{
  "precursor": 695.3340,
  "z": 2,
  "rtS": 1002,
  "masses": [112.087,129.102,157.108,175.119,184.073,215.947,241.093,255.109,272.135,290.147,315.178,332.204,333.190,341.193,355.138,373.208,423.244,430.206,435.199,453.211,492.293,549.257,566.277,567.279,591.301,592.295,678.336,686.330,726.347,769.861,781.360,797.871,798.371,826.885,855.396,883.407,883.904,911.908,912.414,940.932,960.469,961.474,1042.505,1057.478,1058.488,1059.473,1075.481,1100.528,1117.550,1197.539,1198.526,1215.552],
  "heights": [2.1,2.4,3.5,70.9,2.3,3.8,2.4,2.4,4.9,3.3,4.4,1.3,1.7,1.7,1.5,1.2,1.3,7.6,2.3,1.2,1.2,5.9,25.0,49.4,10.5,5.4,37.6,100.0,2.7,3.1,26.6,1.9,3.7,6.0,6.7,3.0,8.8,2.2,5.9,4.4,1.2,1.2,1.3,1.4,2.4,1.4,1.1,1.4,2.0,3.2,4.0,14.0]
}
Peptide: SARDVHDYRDR
How sure: 95%
Alternative assignments: none
Formula: C56H88N22O20
Precursor error: -0.8 ppm
Intensity explained: 56%
Cleavages seen: 5 of 10
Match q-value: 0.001
Taxon: Mus musculus
Ion assignments:
ion	m/z
imm(R-NH3)	112.087
y1-H2O	157.108
y1	175.119
y2-H2O	272.135
y2	290.147
b3	315.178
b4	430.206
internal DYR	435.199
y4-H2O	591.301
p-H2O^2	686.330
b7	781.360
y7	960.469
y7 iso1	961.474
y8-H2O	1057.478
b9	1100.528
b10-H2O	1197.539
b10-NH3	1198.526
b10	1215.552

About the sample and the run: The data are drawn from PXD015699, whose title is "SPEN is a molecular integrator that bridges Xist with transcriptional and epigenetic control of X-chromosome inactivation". The sample was obtained from Mus musculus. Conditions of this sample: material: nuclear extract; extract: GFP-trap immunoprecipitate. Proteolysis was carried out with trypsin. Fragmentation by HCD; spectra measured on Q Exactive HF-X.